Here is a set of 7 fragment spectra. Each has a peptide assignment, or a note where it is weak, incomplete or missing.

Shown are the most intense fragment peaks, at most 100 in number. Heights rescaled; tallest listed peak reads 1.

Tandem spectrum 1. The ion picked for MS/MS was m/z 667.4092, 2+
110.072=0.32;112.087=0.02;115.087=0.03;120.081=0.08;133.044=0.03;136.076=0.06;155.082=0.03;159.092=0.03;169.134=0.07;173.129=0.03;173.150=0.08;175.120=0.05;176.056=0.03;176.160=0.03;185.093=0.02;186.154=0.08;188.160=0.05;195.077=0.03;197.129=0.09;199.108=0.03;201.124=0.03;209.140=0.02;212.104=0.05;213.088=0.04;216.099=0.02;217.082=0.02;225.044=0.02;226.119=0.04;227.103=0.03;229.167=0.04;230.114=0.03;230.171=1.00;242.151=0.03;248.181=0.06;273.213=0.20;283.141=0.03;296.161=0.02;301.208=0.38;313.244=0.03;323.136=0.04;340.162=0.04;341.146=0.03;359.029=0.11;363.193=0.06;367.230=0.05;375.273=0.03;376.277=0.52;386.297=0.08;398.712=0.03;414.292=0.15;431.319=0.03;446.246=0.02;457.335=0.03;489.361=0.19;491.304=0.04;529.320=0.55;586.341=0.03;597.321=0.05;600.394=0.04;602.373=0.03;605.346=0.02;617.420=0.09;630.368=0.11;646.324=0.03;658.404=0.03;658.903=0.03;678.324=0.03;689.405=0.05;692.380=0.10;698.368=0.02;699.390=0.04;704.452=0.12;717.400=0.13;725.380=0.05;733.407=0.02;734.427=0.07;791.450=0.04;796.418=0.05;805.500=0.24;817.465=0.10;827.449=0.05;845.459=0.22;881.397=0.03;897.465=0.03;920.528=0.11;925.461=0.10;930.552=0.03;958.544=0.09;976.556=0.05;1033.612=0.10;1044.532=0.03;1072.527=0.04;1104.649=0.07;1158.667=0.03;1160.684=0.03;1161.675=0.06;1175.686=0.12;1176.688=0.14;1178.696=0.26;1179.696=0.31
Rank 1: [+229.1629]-ALN[+0.9840]TSQLK[+229.1629] - confident
Calculated monoisotopic mass: 1332.8019 Da
Cleavages seen: 7 of 7
Source protein: Procollagen galactosyltransferase 2 (Colgalt2, Q6NVG7)
Precursor neutral mass: 1332.804 Da
Fragment ions: 230.171 -> intact tag | 273.213 -> a1 | 301.208 -> b1 | 376.277 -> y1 | 386.297 -> a2 | 414.292 -> b2 | 489.361 -> y2 | 529.320 -> b3 | 600.394 -> y3-NH3 | 602.373 -> a4 | 617.420 -> y3 | 630.368 -> b4 | 658.404 -> prec-H2O++ | 658.903 -> prec-NH3++ | 689.405 -> a5 | 699.390 -> b5-H2O | 704.452 -> y4 | 717.400 -> b5 | 805.500 -> y5 | 817.465 -> a6 | 827.449 -> b6-H2O | 845.459 -> b6 | 920.528 -> y6 | 930.552 -> a7 | 958.544 -> b7 | 1033.612 -> y7

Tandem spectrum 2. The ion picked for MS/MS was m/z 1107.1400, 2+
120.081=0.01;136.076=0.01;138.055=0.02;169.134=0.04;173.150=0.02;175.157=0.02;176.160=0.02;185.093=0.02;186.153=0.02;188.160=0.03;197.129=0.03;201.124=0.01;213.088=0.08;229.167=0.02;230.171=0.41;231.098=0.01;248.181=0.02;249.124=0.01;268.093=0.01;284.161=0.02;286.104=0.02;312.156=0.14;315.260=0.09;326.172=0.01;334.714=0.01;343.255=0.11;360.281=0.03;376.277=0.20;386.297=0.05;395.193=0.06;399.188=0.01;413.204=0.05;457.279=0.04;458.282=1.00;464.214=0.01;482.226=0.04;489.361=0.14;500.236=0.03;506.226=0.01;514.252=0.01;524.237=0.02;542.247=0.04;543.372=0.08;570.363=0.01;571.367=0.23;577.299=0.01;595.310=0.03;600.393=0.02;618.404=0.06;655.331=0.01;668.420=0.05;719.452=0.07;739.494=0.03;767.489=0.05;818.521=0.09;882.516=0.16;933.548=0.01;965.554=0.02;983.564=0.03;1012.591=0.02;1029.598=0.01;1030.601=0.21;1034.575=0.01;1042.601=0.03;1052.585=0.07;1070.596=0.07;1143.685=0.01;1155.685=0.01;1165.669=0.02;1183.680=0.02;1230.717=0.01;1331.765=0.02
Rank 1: [+229.1629]-LDLPVN[+0.9840]TSIPN[+0.9840]VTEIK[+229.1629] - confident
Calculated monoisotopic mass: 2212.2608 Da
Cleavages seen: 15 of 15
Source protein: Integrin alpha-1 (Itga1, Q3V3R4)
Precursor neutral mass: 2212.265 Da
Fragment ions: 169.134 -> int PV-CO | 185.093 -> int PN[+0.9840]-CO | 197.129 -> int PV | 201.124 -> int SI | 213.088 -> int PN[+0.9840] | 230.171 -> intact tag | 231.098 -> int TE | 312.156 -> int PVN[+0.9840] | 315.260 -> a1 | 326.172 -> int DLP | 343.255 -> b1 | 376.277 -> y1 | 413.204 -> int PVN[+0.9840]T | 458.282 -> b2 | 489.361 -> y2 | 500.236 -> int PVN[+0.9840]TS | 542.247 -> int PN[+0.9840]VTE | 543.372 -> a3 | 571.367 -> b3 | 600.393 -> y3-H2O | 618.404 -> y3 | 655.331 -> int PN[+0.9840]VTEI | 668.420 -> b4 | 719.452 -> y4 | 739.494 -> a5 | 767.489 -> b5 | 818.521 -> y5 | 882.516 -> b6 | 933.548 -> y6 | 965.554 -> b7-H2O | 983.564 -> b7 | 1012.591 -> y7-H2O | 1030.601 -> y7 | 1042.601 -> a8 | 1052.585 -> b8-H2O | 1070.596 -> b8 | 1143.685 -> y8 | 1155.685 -> a9 | 1165.669 -> b9-H2O | 1183.680 -> b9 | 1230.717 -> y9 | 1331.765 -> y10

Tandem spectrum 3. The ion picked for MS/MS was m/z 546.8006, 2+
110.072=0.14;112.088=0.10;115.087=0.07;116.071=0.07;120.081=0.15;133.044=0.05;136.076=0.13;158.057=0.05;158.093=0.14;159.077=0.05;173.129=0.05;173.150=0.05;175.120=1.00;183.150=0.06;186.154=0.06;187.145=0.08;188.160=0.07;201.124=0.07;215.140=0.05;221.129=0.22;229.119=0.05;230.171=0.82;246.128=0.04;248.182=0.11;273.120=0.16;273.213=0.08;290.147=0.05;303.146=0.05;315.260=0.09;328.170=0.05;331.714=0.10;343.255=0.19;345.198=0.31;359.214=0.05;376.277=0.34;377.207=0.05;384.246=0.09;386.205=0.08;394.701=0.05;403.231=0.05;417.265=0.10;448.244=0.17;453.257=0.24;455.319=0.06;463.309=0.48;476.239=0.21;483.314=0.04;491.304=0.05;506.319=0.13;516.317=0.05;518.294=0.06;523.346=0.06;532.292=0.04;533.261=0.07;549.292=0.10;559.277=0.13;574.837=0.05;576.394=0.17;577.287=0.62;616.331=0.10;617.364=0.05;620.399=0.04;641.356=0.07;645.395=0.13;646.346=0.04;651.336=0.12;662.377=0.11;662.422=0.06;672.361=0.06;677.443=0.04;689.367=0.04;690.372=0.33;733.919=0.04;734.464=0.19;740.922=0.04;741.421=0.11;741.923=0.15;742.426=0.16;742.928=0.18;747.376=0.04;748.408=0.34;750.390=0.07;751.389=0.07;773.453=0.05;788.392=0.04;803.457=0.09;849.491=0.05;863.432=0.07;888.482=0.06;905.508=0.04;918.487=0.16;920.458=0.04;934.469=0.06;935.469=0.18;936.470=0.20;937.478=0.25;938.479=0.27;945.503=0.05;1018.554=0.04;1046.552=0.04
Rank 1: [+229.1629]-N[+0.9840]MTILN[+0.9840]R - confident
Calculated monoisotopic mass: 1091.5848 Da
Cleavages seen: 6 of 6
Source protein: T-cell immunomodulatory protein (Itfg1, Q99KW9)
Precursor neutral mass: 1091.587 Da
Fragment ions: 112.088 -> imm. R-NH3 | 158.093 -> y1-NH3 | 175.120 -> y1 | 230.171 -> intact tag | 273.120 -> y2-NH3 | 290.147 -> y2 | 345.198 -> b1 | 386.205 -> y3-NH3 | 403.231 -> y3 | 448.244 -> a2 | 476.239 -> b2 | 516.317 -> y4 | 549.292 -> a3 | 559.277 -> b3-H2O | 577.287 -> b3 | 617.364 -> y5 | 662.377 -> a4 | 672.361 -> b4-H2O | 690.372 -> b4 | 748.408 -> y6 | 803.457 -> b5 | 918.487 -> b6

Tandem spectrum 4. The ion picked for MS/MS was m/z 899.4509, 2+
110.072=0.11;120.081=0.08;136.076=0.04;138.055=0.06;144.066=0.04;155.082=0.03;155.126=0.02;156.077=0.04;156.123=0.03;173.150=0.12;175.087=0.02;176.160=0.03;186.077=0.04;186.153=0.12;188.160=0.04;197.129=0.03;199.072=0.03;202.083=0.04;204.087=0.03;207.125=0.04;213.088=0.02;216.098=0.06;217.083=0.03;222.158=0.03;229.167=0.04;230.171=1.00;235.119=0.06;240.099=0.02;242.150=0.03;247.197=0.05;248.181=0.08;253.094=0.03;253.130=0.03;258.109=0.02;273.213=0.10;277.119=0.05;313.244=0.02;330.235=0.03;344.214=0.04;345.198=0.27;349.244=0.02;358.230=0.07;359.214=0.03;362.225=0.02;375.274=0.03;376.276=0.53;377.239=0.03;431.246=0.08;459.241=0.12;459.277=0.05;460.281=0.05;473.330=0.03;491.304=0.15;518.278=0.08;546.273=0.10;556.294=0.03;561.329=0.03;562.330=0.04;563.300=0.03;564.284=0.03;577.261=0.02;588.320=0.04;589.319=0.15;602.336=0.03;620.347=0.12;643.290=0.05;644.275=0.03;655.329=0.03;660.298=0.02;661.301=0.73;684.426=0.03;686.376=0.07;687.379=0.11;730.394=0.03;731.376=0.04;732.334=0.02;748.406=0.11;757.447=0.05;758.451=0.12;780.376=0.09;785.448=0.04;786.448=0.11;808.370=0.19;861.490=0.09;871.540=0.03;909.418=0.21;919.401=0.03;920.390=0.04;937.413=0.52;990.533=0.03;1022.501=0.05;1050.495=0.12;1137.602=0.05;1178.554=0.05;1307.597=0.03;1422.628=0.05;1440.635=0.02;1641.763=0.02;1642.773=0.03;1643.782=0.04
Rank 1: [+229.1629]-N[+0.9840]NSDFEIQEDK[+229.1629] - fairly confident; [+229.1629]-NN[+0.9840]SDFEIQEDK[+229.1629] - doubtful
The peaks do not settle the modification site.
Calculated monoisotopic mass: 1796.8834 Da
Cleavages seen: 10 of 10
Source protein: Insulin receptor-related protein (Insrr, Q9WTL4)
Precursor neutral mass: 1796.887 Da
Fragment ions (first sequence): 120.081 -> imm. F | 202.083 -> int NS | 230.171 -> intact tag | 240.099 -> int QE-H2O | 242.150 -> int IQ | 258.109 -> int QE | 277.119 -> int FE | 345.198 -> b1 | 376.276 -> y1 | 431.246 -> y5++ | 459.241 -> b2 | 491.304 -> y2 | 518.278 -> a3 | 546.273 -> b3 | 602.336 -> y3-H2O | 620.347 -> y3 | 643.290 -> b4-H2O | 644.275 -> b4-NH3 | 661.301 -> b4 | 730.394 -> y4-H2O | 731.376 -> y4-NH3 | 748.406 -> y4 | 780.376 -> a5 | 808.370 -> b5 | 861.490 -> y5 | 909.418 -> a6 | 919.401 -> b6-H2O | 920.390 -> b6-NH3 | 937.413 -> b6 | 990.533 -> y6 | 1022.501 -> a7 | 1050.495 -> b7 | 1137.602 -> y7 | 1178.554 -> b8 | 1307.597 -> b9 | 1422.628 -> b10

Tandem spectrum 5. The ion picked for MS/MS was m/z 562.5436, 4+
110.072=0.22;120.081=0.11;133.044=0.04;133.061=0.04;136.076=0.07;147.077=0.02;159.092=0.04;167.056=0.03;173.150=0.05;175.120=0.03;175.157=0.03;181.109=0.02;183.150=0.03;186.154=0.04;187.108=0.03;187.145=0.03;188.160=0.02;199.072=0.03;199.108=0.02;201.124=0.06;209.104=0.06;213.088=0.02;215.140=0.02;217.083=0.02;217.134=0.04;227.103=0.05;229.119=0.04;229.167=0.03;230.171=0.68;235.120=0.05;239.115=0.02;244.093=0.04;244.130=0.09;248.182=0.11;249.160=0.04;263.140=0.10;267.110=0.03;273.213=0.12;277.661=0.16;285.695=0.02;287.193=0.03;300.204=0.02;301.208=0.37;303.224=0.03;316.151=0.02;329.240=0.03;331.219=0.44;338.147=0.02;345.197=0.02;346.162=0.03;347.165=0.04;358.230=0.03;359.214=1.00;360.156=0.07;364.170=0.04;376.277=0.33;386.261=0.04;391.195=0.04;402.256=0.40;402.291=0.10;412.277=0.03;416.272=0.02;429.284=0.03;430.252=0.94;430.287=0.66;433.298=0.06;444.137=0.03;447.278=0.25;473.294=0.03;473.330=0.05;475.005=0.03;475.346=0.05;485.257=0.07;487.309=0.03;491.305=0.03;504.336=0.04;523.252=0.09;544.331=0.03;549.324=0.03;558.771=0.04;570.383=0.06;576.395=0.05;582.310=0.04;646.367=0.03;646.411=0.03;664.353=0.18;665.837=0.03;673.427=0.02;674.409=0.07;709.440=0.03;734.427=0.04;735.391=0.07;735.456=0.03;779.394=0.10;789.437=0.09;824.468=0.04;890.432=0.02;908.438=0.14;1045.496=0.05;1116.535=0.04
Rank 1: [+229.1629]-TVPFN[+0.9840]QTIAHEDC[+57.0215]QK[+229.1629] - fairly confident
Calculated monoisotopic mass: 2246.1407 Da
Cleavages seen: 11 of 14
Source protein: Cerberus (Cer1, O55233)
Precursor neutral mass: 2246.145 Da
Fragment ions: 110.072 -> imm. H | 120.081 -> imm. F | 133.044 -> imm. C(cam) | 230.171 -> intact tag | 303.224 -> a1 | 331.219 -> b1 | 338.147 -> int AHE | 360.156 -> int PFN[+0.9840] | 376.277 -> y1 | 402.291 -> a2 | 412.277 -> b2-H2O | 430.287 -> b2 | 487.309 -> y2-NH3 | 504.336 -> y2 | 523.252 -> y6++ | 558.771 -> y7++ | 646.411 -> a4 | 665.837 -> y9++ | 674.409 -> b4 | 779.394 -> y4 | 789.437 -> b5 | 890.432 -> y5-H2O | 908.438 -> y5 | 1045.496 -> y6 | 1116.535 -> y7

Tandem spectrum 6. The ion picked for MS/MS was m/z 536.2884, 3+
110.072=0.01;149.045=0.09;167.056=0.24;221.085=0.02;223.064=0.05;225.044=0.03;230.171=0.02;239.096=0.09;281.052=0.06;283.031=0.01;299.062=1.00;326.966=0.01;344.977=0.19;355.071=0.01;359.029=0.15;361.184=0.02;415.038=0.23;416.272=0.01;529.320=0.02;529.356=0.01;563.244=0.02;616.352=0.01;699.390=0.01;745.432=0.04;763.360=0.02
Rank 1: no confident match
Precursor neutral mass: 1605.843 Da

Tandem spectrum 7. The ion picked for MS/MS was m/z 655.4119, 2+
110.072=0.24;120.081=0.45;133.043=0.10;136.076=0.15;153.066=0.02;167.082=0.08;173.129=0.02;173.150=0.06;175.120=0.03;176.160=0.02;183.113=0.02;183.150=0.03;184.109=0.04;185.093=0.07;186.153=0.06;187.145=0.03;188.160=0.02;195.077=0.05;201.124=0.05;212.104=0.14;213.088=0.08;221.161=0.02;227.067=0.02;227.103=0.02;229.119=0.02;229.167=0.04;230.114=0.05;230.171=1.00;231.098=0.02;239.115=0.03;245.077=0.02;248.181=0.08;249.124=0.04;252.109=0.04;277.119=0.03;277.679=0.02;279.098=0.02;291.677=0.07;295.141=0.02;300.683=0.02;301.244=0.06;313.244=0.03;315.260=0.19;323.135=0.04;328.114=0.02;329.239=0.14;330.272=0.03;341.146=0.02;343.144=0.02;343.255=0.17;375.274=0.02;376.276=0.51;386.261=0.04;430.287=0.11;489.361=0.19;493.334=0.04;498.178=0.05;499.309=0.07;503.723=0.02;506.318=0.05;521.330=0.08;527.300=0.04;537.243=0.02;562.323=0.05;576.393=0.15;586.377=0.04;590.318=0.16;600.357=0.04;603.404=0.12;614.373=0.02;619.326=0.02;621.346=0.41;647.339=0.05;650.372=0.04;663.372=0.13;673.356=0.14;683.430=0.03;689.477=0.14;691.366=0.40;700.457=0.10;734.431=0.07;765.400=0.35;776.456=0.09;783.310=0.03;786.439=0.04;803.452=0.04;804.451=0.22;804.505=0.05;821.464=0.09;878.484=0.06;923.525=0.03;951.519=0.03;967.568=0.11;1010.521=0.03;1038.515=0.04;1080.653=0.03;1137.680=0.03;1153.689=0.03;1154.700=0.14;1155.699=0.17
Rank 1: [+229.1629]-IYN[+0.9840]ISLK[+229.1629] - confident
Calculated monoisotopic mass: 1308.8059 Da
Cleavages seen: 6 of 6
Precursor neutral mass: 1308.809 Da
Fragment ions: 136.076 -> imm. Y | 230.171 -> intact tag | 315.260 -> a1 | 343.255 -> b1 | 376.276 -> y1 | 489.361 -> y2 | 506.318 -> b2 | 576.393 -> y3 | 621.346 -> b3 | 689.477 -> y4 | 734.431 -> b4 | 803.452 -> b5-H2O | 804.505 -> y5 | 821.464 -> b5 | 967.568 -> y6

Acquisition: Sampled organism(s): Mus musculus. The study examines signaling changes underlying beta-cell dysfunction in obese diabetic db/db mice and their recovery toward a normal phenotype when moved from a hyperglycemic to a euglycemic environment. Pancreatic islets from db/db and wild-type mice were profiled by TMT-based quantitative phosphoproteomics and sialylated N-glycopeptide proteomics.